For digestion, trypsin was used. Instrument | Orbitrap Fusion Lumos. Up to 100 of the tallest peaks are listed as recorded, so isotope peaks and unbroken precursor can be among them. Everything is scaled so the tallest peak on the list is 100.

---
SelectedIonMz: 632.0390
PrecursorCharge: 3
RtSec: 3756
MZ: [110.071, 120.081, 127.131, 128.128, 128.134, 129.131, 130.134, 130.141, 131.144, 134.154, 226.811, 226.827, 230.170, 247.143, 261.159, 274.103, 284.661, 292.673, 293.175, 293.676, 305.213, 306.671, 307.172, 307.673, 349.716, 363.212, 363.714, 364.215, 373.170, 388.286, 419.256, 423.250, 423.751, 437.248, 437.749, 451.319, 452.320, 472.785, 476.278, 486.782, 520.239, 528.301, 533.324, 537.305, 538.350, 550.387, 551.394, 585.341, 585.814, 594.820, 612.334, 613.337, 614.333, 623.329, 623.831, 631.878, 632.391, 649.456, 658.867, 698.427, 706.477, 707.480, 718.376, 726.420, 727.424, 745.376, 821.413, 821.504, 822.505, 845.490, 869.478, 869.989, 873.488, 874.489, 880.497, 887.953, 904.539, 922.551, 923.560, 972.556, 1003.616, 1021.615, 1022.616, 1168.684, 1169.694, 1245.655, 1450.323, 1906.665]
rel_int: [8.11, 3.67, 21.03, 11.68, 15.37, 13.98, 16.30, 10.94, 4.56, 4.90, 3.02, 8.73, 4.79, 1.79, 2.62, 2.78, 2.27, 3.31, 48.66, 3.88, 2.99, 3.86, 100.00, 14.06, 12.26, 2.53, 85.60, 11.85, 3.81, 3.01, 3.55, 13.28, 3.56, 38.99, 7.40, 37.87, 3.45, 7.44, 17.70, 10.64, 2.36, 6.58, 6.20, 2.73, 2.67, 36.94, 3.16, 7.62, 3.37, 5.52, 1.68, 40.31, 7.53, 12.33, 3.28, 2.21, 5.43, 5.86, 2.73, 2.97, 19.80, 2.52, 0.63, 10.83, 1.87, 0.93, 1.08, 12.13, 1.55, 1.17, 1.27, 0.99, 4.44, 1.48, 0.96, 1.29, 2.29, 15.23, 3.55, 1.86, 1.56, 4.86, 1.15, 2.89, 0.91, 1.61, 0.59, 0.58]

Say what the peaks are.
451.319 y1; 550.387 y2; 649.456 y3; 706.477 y4; 821.504 y5; 922.551 y6; 1021.615 y7; 1168.684 y8; 419.256 b1; 476.278 b2; 613.337 b3; 307.172 b3(2+); 726.420 b4; 363.714 b4(2+); 873.488 b5; 437.248 b5(2+); 972.556 b6; 486.782 b6(2+); 537.305 b7(2+); 594.820 b8(2+); 1245.655 b9; 623.329 b9(2+); 904.539 y6-H2O; 1003.616 y7-H2O; 528.301 b7-H2O(2+); 585.814 b8-H2O(2+); 585.341 a3; 698.427 a4; 845.490 a5; 247.143 int(FV); 261.159 int(LF); 274.103 int(TDG); 373.170 int(VTDG); 110.071 H immonium; 120.081 F immonium; 305.213 tag ion; 127.131 tag reporter; 128.128 tag reporter; 128.134 tag reporter; 129.131 tag reporter; 130.134 tag reporter; 130.141 tag reporter; 131.144 tag reporter; 134.154 tag reporter; 307.673 b3(2+) 13C; 364.215 b4(2+) 13C; 437.749 b5(2+) 13C; 452.320 y1 13C; 551.394 y2 13C; 623.831 b9(2+) 13C; 707.480 y4 13C; 727.424 b4 13C; 822.505 y5 13C; 874.489 b5 13C; 923.560 y6 13C; 1022.616 y7 13C; 1169.694 y8 13C

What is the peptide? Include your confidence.
(tmtpro)-NGHLFVTDGVVK(tmtpro) - confident